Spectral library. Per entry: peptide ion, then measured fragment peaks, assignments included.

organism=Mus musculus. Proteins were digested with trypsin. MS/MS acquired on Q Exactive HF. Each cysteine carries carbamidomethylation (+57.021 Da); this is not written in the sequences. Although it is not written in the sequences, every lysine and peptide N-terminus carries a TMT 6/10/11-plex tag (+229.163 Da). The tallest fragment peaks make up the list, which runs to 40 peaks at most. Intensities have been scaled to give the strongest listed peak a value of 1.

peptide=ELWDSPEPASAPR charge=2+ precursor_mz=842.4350
(110.072,0.16)
(112.087,0.07) <imm. R-NH3>
(115.087,0.08)
(136.076,0.15)
(140.082,0.09)
(141.102,0.09) <int. PA-CO>
(158.093,0.09) <y1-NH3>
(169.097,0.11) <int. PA>
(173.150,0.07)
(175.119,0.30) <y1>
(176.160,0.09)
(188.160,0.09)
(212.140,0.09)
(227.103,0.13) <int. PE>
(230.171,1.00) <cleaved tag>
(238.119,0.12) <int. PAS-H2O>
(255.146,0.43) <y2-NH3>
(256.130,0.14) <int. PAS>
(272.172,0.17) <y2>
(309.156,0.09)
(327.167,0.07) <int. PASA>
(331.218,0.36) <a1>
(343.254,0.07)
(345.198,0.10)
(359.213,0.78) <b1>
(376.276,0.16)
(444.303,0.14) <a2>
(472.298,0.37) <b2>
(558.346,0.10)
(598.332,0.54) <y6>
(630.385,0.07) <a3>
(658.377,0.10) <b3>
(773.405,0.48) <b4>
(824.428,0.13) <y8>
(860.437,0.17) <b5>
(911.460,0.46) <y9>
(1026.488,0.08) <y10>
(1086.530,0.11) <b7>
(1326.652,0.07)
(1526.733,0.09)
Chance of being right: 99%

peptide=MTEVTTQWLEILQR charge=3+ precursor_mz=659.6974
(101.072,0.16) <imm. Q>
(120.081,0.08)
(132.081,0.11)
(159.092,0.80) <imm. W>
(167.082,0.07)
(175.119,0.28) <y1>
(185.092,0.09)
(215.140,0.09) <int. LE-CO>
(230.114,0.06) <int. TQ>
(230.171,0.33) <cleaved tag>
(242.150,0.07) <int. LQ>
(243.134,0.17) <int. LE>
(255.150,0.06)
(272.176,0.08) <int. WL-CO>
(286.151,0.12) <y2-NH3>
(300.171,0.07) <int. WL>
(303.178,0.10) <y2>
(333.216,0.06) <a1>
(343.255,0.07)
(361.212,0.15) <b1>
(376.276,0.16)
(387.167,0.09)
(399.236,0.07) <y3-NH3>
(416.262,0.12) <y3>
(462.260,0.17) <b2>
(529.347,0.26) <y4>
(563.308,0.19) <a3>
(591.302,1.00) <b3>
(640.381,0.06) <y5-H2O>
(662.376,0.11) <a4>
(690.371,0.45) <b4>
(771.474,0.36) <y6>
(773.409,0.21) <b5-H2O>
(791.420,0.22) <b5>
(874.455,0.12) <b6-H2O>
(909.495,0.08)
(957.555,0.26) <y7>
(1002.517,0.06) <b7-H2O>
(1020.524,0.13) <b7>
(1068.584,0.07) <y8-NH3>
Chance of being right: 99%

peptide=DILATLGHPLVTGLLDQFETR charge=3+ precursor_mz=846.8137
(110.072,1.00) <imm. H>
(120.081,0.06) <imm. F>
(167.093,0.15)
(175.119,0.09) <y1>
(183.149,0.27) <int. PL-CO>
(211.145,0.22) <int. PL>
(230.171,0.18) <cleaved tag>
(235.119,0.05) <int. HP>
(276.167,0.17) <y2>
(310.213,0.04) <int. PLV>
(345.198,0.20) <b1>
(376.276,0.06)
(430.287,0.08) <a2>
(458.282,0.23) <b2>
(465.275,0.04)
(511.815,0.08)
(525.812,0.10) <b8++>
(571.367,0.31) <b3>
(574.338,0.04) <b9++>
(642.404,0.36) <b4>
(662.327,0.06) <y5-H2O>
(663.313,0.05) <y5-NH3>
(675.413,0.05)
(680.338,0.30) <y5>
(699.421,0.06)
(715.458,0.05) <a5>
(725.442,0.18) <b5-H2O>
(743.452,0.38) <b5>
(758.450,0.04)
(776.461,0.07)
(795.365,0.06) <y6>
(838.526,0.12) <b6-H2O>
(856.535,0.14) <b6>
(908.449,0.07) <y7>
(913.558,0.51) <b7>
(1078.554,0.12) <y9>
(1179.604,0.19) <y10>
(1278.672,0.12) <y11>
(1391.754,0.05) <y12>
(1488.809,0.15) <y13>
Chance of being right: 99%

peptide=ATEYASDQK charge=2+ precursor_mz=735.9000
(110.072,0.09)
(136.076,0.04) <imm. Y>
(173.150,0.06)
(175.119,0.06)
(176.160,0.06)
(186.153,0.06)
(188.160,0.08)
(230.171,1.00) <cleaved tag>
(268.130,0.04)
(272.172,0.12)
(273.213,0.22) <a1>
(301.208,0.26) <b1>
(358.229,0.04)
(374.261,0.07) <a2>
(376.276,0.15) <y1>
(402.256,0.17) <b2>
(486.326,0.05) <y2-H2O>
(487.309,0.11) <y2-NH3>
(503.303,0.13) <a3>
(504.336,0.44) <y2>
(531.299,0.38) <b3>
(619.362,0.07) <y3>
(627.821,0.04)
(666.368,0.11) <a4>
(694.362,0.23) <b4>
(705.861,0.04)
(706.386,0.11)
(765.401,0.15) <b5>
(777.433,0.11) <y5>
(825.932,0.05)
(839.926,0.09)
(852.433,0.05) <b6>
(940.496,0.09) <y6>
(967.459,0.24) <b7>
(1113.530,0.04)
(1170.587,0.06) <y8>
(1312.659,0.04)
(1313.661,0.12)
(1315.669,0.09)
(1316.669,0.09)
Chance of being right: 99%

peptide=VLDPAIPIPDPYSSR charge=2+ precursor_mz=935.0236
(101.072,0.09)
(102.056,0.07)
(120.081,0.05)
(169.097,0.05) <int. PA>
(175.119,0.10) <y1>
(183.149,0.04) <int. IP-CO>
(211.145,0.04) <int. IP>
(228.135,0.07)
(229.119,0.04) <int. LD>
(230.171,0.45) <cleaved tag>
(233.129,0.08) <int. PY-CO>
(240.098,0.08)
(258.109,0.07)
(261.124,0.05) <int. PY>
(301.244,0.17) <a1>
(329.239,0.25) <b1>
(332.157,0.04) <y3-NH3>
(343.255,0.05)
(348.156,0.05) <int. PYS>
(376.276,0.05)
(401.730,0.07)
(442.323,0.12) <b2>
(466.251,0.09)
(557.351,0.57) <b3>
(579.815,0.04)
(591.290,0.06) <y5-H2O>
(592.274,0.09) <y5-NH3>
(609.300,1.00) <y5>
(654.404,0.04) <b4>
(697.446,0.07) <a5>
(703.384,0.34)
(725.441,0.17) <b5>
(802.452,0.29)
(810.532,0.05) <a6>
(838.526,0.07) <b6>
(931.495,0.21)
(1031.525,0.06) <y9>
(1059.555,0.24)
(1158.623,0.07)
(1312.691,0.12) <y12>
Chance of being right: 99%